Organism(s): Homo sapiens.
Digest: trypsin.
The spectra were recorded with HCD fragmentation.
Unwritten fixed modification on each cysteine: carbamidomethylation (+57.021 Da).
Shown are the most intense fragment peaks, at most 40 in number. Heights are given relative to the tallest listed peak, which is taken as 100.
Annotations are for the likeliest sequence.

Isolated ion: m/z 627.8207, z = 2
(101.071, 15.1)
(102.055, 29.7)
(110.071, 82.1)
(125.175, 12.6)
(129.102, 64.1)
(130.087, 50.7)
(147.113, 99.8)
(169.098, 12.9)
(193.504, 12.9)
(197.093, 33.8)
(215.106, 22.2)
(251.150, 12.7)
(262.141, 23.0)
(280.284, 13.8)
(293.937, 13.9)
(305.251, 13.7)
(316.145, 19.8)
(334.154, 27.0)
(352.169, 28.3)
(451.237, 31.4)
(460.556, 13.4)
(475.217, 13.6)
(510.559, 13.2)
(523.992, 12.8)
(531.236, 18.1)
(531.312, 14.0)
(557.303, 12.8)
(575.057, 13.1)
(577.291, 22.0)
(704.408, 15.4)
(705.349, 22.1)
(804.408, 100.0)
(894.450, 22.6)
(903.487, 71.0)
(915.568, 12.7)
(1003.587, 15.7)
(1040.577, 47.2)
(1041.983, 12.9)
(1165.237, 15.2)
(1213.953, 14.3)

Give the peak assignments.
147.113 is y1 +K; 262.141 is y2 +D; 577.291 is y5 +SEV; 705.349 is y6 +Q; 804.408 is y7 +V; 903.487 is y8 +V; 215.106 is b2 +(ac)-AT; 352.169 is b3 +H; 451.237 is b4 +V; 894.450 is b8; 129.102 is y1-H2O; 130.087 is y1-NH3; 197.093 is b2-H2O; 334.154 is b3-H2O; 101.071 is imm(Q); 102.055 is imm(E); 110.071 is imm(H)

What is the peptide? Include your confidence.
{"(ac)-ATHVVQSEVDK": "99%"}

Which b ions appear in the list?
b2, b3, b4 and b8.